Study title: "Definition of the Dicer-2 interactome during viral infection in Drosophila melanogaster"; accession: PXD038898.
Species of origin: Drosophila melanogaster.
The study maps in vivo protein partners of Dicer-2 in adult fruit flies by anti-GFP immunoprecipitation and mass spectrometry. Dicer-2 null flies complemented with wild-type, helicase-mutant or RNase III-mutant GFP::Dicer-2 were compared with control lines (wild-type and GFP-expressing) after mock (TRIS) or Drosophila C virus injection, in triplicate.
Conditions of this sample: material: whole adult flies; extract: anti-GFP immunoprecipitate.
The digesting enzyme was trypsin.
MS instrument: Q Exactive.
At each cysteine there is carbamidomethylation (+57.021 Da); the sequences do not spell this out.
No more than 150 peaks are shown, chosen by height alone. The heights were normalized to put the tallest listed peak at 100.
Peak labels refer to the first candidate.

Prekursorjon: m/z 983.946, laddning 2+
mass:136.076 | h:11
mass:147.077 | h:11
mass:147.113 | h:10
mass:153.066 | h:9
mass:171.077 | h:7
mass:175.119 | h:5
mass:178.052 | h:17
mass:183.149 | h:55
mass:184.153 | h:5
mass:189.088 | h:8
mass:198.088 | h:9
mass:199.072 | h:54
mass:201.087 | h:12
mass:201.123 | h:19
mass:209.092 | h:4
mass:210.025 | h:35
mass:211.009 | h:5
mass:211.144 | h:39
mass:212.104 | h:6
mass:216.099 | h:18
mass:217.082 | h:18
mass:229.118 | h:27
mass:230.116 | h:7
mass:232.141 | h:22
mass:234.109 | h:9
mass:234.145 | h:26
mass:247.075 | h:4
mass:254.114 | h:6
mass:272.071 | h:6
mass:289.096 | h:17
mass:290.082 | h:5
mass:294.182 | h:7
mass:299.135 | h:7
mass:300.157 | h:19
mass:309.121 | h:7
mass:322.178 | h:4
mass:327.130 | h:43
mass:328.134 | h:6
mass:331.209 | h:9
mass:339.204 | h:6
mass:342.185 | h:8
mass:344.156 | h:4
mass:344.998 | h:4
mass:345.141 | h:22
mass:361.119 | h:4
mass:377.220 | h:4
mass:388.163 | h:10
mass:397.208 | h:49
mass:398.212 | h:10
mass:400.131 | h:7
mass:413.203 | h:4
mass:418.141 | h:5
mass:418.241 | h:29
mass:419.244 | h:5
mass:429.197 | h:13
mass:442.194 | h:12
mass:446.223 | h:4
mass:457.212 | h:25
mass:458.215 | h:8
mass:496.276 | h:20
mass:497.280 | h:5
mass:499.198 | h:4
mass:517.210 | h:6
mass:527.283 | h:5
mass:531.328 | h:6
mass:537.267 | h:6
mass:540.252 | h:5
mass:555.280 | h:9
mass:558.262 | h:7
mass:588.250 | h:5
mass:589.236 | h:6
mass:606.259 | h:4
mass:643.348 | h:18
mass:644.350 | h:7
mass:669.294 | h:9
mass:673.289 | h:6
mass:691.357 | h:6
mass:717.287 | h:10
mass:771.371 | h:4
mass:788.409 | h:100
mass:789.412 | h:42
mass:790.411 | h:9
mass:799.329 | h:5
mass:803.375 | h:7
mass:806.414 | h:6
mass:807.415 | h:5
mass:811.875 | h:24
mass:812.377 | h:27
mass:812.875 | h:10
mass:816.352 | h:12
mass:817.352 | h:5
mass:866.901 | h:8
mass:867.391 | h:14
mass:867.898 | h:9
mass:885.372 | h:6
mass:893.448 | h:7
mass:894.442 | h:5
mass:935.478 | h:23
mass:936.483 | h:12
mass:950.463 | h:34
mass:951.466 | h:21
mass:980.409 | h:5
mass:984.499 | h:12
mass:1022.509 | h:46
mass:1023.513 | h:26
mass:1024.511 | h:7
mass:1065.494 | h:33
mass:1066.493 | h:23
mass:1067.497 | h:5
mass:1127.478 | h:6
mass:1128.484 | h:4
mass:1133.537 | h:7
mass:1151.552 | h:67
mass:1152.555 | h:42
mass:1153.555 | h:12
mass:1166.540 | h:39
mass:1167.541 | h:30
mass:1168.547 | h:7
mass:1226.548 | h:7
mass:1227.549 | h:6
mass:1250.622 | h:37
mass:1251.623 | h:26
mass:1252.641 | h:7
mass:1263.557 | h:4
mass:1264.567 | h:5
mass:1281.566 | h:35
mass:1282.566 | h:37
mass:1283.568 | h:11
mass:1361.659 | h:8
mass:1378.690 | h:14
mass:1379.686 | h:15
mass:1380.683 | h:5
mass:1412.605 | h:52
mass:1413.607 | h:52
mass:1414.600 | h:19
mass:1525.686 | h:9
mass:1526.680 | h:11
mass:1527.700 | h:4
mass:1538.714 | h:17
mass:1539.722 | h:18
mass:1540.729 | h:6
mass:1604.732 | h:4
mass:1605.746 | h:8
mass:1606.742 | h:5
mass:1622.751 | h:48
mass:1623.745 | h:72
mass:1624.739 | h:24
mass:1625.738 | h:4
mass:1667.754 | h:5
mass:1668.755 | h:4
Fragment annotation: 175.119 [y1], 201.123 [a2], 229.118 [b2], 232.141 [y2], 300.157 [b3], 331.209 [y3], 361.119 [internal AEC], 388.163 [internal CQV], 400.131 [internal ECQ-H2O], 418.141 [internal ECQ], 418.241 [y4], 419.244 [y4 isotope], 429.197 [b4], 517.210 [internal ECQV], 531.328 [y5], 691.357 [y6], 717.287 [b6], 788.409 [y7], 789.412 [y7 isotope], 790.411 [y7 2nd isotope], 799.329 [b7-NH3], 816.352 [b7], 817.352 [b7 isotope], 935.478 [y8], 936.483 [y8 isotope], 1022.509 [y9], 1023.513 [y9 isotope], 1024.511 [y9 2nd isotope], 1133.537 [y10-H2O], 1151.552 [y10], 1152.555 [y10 isotope], 1153.555 [y10 2nd isotope], 1250.622 [y11], 1251.623 [y11 isotope], 1361.659 [y12-NH3], 1378.690 [y12], 1379.686 [y12 isotope], 1380.683 [y12 2nd isotope], 1538.714 [y13], 1539.722 [y13 isotope], 1540.729 [y13 2nd isotope], 1667.754 [y14], 1668.755 [y14 isotope]
Call: DLAECQVESFPCLSVGR, probability 90%
Modified residues: only the fixed ones | Chemical formula: C82H131N23O29S2 | Monoisotopic mass: 1965.8924 Da | Intensity explained: 33% | Cleavages seen: 15 of 16 | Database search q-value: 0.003 | From protein: GH13361p (Mur18B, Q9VWK3) | Residues: 331-347 | Neutral mass: 1965.877 Da | Stretches of unproven order: D1-L2